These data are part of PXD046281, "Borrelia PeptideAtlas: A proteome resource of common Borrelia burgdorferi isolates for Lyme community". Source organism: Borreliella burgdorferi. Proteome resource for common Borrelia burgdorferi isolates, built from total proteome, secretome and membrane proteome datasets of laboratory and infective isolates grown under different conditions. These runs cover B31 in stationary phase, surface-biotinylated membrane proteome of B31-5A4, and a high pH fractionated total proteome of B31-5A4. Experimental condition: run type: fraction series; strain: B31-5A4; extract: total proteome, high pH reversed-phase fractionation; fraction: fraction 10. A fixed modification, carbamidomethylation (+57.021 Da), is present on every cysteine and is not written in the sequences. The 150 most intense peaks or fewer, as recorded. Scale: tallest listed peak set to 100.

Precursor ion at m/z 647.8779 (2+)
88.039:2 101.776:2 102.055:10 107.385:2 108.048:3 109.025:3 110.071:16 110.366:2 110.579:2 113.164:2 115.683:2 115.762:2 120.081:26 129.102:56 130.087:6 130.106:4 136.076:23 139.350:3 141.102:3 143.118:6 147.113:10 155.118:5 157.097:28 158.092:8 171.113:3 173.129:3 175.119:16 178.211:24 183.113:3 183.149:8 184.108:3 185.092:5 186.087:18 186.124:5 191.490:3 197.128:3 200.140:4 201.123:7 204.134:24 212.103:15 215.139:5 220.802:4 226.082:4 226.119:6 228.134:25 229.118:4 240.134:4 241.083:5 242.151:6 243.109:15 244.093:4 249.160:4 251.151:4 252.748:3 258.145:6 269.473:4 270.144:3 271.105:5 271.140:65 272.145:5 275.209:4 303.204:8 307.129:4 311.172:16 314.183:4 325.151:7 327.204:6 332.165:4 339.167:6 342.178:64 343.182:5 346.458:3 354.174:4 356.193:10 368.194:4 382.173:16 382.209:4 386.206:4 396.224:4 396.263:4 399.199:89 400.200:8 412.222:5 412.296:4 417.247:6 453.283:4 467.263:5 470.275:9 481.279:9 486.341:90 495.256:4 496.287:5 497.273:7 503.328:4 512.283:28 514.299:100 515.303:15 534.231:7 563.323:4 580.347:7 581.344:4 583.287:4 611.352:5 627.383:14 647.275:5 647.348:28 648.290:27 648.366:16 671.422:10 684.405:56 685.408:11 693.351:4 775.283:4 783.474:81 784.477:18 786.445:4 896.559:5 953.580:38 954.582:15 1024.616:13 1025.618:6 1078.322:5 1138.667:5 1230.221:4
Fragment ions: y1-H2O 129.102 | y1-NH3 130.087 | y1-H2O+i 130.106 | internal GI-CO 143.118 | y1 147.113 | internal VG 157.097 | internal GI 171.113 | internal PN-CO 184.108 | y2-H2O 186.124 | y2 204.134 | internal PN 212.103 | internal AGI 242.151 | internal N[Deamidated]AG 244.093 | internal NVG 271.140 | internal NVG+i 272.145 | y3 303.204 | internal PNV 311.172 | internal GIVG 327.204 | internal PNVG 368.194 | internal GLPN 382.209 | y4 417.247 | y5-NH3 497.273 | y5 514.299 | y5+i 515.303 | y6 627.383 | y7 684.405 | y7+i 685.408 | y8 783.474 | y8+i 784.477 | y9 896.559 | y10 953.580 | y10+i 954.582 | y11 1024.616 | y11+i 1025.618
Suggested sequence: [Acetyl]-LN[Deamidated]AGIVGLPNVGK (prob. 90%)
Calculated monoisotopic mass: 1293.7293 Da
Precursor error: +9.3 ppm
Backbone bonds with an ion: 11 of 12
Stretches of unproven order: L1-N2